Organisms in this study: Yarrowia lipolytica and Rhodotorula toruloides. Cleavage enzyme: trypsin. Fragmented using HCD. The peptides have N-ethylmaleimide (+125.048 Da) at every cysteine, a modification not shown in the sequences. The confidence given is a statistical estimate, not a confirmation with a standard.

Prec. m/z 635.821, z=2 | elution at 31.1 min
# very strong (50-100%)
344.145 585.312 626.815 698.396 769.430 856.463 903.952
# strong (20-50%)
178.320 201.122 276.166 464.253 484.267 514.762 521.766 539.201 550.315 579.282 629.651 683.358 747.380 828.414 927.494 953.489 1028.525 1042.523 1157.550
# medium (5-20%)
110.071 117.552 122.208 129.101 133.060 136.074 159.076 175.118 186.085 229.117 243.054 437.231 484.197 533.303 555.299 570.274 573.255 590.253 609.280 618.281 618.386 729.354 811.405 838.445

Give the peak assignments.
856.463 (y_8), 698.396 (y_6), 769.430 (y_7), 585.312 (y_5), 626.815 (p-H2O++), 344.145 (b_3), 1042.523 (y_10), 927.494 (y_9), 276.166 (y_2), 521.766 (y_10++), 579.282 (y_11++), 1157.550 (y_11), 464.253 (y_9++), 201.122 (a_2), 484.267 (y_4), 110.071 (imm H), 570.274 (y_11-H2O++), 175.118 (y_1), 159.076 (int(AS)), 573.255 (b_6), 484.197 (b_5-H2O), 229.117 (b_2), 838.445 (y_8-H2O)

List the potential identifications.
* LDDASALTAHTR: 99%

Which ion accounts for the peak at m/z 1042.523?
m/z 1042.523 corresponds to y_10, i.e. the last 10 residues (DASALTAHTR), charge 1+.